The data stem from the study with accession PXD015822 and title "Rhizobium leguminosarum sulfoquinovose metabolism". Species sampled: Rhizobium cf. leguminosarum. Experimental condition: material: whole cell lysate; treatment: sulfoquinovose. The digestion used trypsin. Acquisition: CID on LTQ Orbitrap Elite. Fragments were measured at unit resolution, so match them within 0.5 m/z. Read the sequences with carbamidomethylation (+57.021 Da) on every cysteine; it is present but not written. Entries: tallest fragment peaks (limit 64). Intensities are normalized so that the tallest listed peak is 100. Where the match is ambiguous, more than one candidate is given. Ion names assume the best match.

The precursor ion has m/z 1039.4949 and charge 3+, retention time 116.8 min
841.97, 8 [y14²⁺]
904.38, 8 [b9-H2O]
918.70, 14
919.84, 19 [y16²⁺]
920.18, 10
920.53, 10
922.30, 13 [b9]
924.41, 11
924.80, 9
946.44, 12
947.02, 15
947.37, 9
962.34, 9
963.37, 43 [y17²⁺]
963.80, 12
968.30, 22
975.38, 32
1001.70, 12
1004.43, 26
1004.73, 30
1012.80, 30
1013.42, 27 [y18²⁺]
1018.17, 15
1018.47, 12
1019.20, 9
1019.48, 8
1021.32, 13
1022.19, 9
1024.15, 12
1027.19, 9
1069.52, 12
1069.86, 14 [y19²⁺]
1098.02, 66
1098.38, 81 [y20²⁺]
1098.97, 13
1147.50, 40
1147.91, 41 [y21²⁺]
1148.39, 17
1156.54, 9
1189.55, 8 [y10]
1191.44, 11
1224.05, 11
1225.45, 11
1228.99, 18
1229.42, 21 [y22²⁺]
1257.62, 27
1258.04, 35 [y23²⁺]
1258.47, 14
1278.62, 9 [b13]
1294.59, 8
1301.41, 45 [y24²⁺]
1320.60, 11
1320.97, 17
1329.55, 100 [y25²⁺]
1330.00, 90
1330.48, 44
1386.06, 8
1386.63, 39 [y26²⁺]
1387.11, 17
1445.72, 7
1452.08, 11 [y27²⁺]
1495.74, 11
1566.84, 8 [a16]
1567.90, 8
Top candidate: ITMIGSGYVGLVSGVCFADFGHDVICVDK (99%)
Mods: only the fixed ones
Elemental formula: C138H214N34O42S3
Calculated mass: 3115.4817 Da
Mass error: -6.0 ppm
Matched intensity: 39%
Bonds covered: 14 of 28